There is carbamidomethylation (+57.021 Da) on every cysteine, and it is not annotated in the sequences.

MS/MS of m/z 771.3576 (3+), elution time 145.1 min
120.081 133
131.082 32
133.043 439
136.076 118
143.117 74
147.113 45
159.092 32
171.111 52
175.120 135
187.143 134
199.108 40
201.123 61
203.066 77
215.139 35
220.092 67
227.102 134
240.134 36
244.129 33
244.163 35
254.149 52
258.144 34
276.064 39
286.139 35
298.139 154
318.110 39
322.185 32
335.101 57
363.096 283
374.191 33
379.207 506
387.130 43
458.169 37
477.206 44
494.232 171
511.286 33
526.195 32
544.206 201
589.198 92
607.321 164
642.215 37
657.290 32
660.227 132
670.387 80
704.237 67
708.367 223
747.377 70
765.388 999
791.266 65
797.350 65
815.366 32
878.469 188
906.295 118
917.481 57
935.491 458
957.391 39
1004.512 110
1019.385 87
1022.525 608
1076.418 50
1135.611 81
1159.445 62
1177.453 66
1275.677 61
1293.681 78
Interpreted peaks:
175.120,y1 +R
322.185,y2 +F
379.207,y3 +G
494.232,y4 +D
607.321,y5 +L
708.367,y6 +T
765.388,y7 +G
878.469,y8 +I
935.491,y9 +G
1022.525,y10 +S
1135.611,y11 +L
1293.681,y13 +GT
203.066,b2 +SD
363.096,b3 +C
589.198,b5 +PE
660.227,b6 +A
791.266,b7 +M
906.295,b8 +D
1019.385,b9 +L
1076.418,b10 +G
1177.453,b11 +T
477.206,y4-NH3
747.377,y7-H2O
374.191,y7-H2O^2
917.481,y9-H2O
1004.512,y10-H2O
1275.677,y13-H2O
642.215,b6-H2O
1159.445,b11-H2O
335.101,a3
143.117,int(LG-CO)
171.111,int(LG)
187.143,int(TL-CO)
199.108,int(PE-CO)
201.123,int(LS)
215.139,int(TL)
227.102,int(PE)
240.134,int(LSG-H2O)
258.144,int(LSG)
276.064,int(DC)
286.139,int(DLG)
298.139,int(PEA)
318.110,int(AMD)
387.130,int(CPE)
458.169,int(CPEA)
544.206,int(PEAMD)
657.290,int(PEAMDL)
120.081,immonium F
133.043,immonium C(cam)
Matches:
* SDCPEAMDLGTLSGIGTLDGFR | 0.99
Calculated monoisotopic mass: 2311.0460 Da
Explained intensity: 90%
Bond coverage: 19 of 21
Protein match: Fibrinogen alpha chain (FGA, P02671)
Measured neutral mass: 2311.051 Da
Specificity: one end was not made by the enzyme
Order taken from the database: S1-D2, P4-E5

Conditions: Taxon: Homo sapiens. Sample details: material: L-PRF conditioned medium; extract: conditioned medium, 3 kDa ultrafiltration. The peptides come from proteins digested with trypsin. Setup: LTQ Orbitrap Elite, HCD.